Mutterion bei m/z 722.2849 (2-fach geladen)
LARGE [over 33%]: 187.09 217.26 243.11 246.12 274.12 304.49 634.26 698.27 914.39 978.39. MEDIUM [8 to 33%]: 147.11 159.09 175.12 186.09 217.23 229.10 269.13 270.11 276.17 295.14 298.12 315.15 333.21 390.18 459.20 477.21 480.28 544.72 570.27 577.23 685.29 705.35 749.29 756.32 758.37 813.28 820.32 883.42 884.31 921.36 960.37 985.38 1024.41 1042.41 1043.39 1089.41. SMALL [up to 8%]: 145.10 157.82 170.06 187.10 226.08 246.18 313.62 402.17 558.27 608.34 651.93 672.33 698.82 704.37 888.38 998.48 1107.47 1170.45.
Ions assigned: 159.09: imm W | 175.12: y1 | 246.12: a2 | 274.12: b2 | 402.17: b3 | 459.20: b4 | 634.26: y6-CH4SO | 698.27: y6 | 749.29: y7-CH4SO | 813.28: y7 | 820.32: y8-CH4SO | 884.31: y8 | 978.39: y10-CH4SO | 985.38: y9 | 1170.45: y11
Shortlist:
- SWQGTADGGM(ox)M(ox)DR, high, 99%
Modified residues: oxidation on M10 and oxidation on M11 | Chemical formula: C56H86N18O23S2 | Intensity explained: 42% | Measured neutral mass: 1442.555 Da | Residues whose order the peaks leave open: S1-W2, G8-D12

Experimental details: Species: Homo sapiens. The sample: material: cells; extract: streptavidin pull-down of biotinylated proteins. Protease for the digest: trypsin. Spectra were acquired on Q Exactive HF. Multiply charged fragments may be listed at their singly charged m/z, since the data were charge-deconvoluted.